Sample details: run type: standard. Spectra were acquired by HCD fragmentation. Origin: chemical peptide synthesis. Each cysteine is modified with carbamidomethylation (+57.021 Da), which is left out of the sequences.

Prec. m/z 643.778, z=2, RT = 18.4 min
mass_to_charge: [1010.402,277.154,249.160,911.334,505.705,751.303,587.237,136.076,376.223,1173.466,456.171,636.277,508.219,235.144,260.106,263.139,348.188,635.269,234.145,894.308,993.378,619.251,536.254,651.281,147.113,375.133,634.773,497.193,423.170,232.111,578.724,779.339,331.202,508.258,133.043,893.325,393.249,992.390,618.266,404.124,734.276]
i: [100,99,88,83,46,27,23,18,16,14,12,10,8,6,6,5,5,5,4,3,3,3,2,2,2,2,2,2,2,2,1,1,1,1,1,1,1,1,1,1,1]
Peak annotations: 147.11 y1, 234.15 y2, 348.19 y3, 508.22 y4, 636.28 y5, 751.30 y6, 911.33 y7, 456.17 y7++, 1010.40 y8, 505.71 y8++, 1173.47 y9, 587.24 y9++, 277.15 b2, 376.22 b3, 536.25 b4, 651.28 b5, 779.34 b6, 618.27 y5-H2O, 619.25 y5-NH3, 734.28 y6-NH3, 893.33 y7-H2O, 894.31 y7-NH3, 992.39 y8-H2O, 993.38 y8-NH3, 497.19 y8-NH3++, 578.72 y9-NH3++, 249.16 a2, 508.26 a4, 634.77 precursor-H2O++, 635.27 precursor-NH3++, 232.11 internal VC-CO, 235.14 internal YV-CO, 260.11 internal VC, 263.14 internal YV, 375.13 internal VCD, 404.12 internal CDQ, 423.17 internal YVC, 133.04 imm(C(cam)), 136.08 imm(Y)
Best candidate: IYVCDQCNSK
Conf.: high, 99%
Chemical formula: C52H83N15O19S2; Bonds covered: 9 of 9; Neutral mass: 1285.541 Da; Residues whose order the peaks leave open: none